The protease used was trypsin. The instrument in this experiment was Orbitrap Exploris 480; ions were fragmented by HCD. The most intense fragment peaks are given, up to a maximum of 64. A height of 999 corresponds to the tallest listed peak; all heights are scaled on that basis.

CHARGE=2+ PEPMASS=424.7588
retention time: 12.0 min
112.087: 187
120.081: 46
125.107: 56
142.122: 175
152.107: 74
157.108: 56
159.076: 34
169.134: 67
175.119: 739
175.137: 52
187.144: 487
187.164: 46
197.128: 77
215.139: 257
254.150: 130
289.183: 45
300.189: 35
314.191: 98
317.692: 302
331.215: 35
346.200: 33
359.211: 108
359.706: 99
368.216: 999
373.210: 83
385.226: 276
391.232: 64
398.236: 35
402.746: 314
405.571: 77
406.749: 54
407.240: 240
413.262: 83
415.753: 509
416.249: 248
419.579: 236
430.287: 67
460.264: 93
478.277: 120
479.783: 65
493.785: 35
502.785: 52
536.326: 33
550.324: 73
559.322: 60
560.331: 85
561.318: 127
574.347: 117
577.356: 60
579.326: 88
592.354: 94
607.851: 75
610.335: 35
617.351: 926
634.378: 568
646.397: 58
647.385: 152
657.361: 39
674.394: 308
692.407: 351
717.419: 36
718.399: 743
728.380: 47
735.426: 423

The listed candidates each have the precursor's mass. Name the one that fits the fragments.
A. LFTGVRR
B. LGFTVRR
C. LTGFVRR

Final answer: C, LTGFVRR. Ion types: b and y; matched: 6 for A, 6 for B and 10 for C.

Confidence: confident
Matched peaks: {"112.09": "imm. R-NH3", "120.08": "imm. F", "157.11": "y1-H2O", "159.08": "int(TG)", "175.12": "y1", "187.14": "a2", "197.13": "b2-H2O", "215.14": "b2", "254.15": "b3-H2O", "289.18": "y4++", "314.19": "y2-NH3", "317.69": "y5++", "359.21": "y6-H2O++", "359.71": "y6-NH3++", "368.22": "y6++", "413.26": "y3-NH3", "415.75": "prec-H2O++", "416.25": "prec-NH3++", "430.29": "y3", "460.26": "int(GFVR)", "560.33": "y4-NH3", "577.36": "y4", "617.35": "y5-NH3", "634.38": "y5", "674.39": "b6", "717.42": "y6-H2O", "718.40": "y6-NH3", "735.43": "y6"}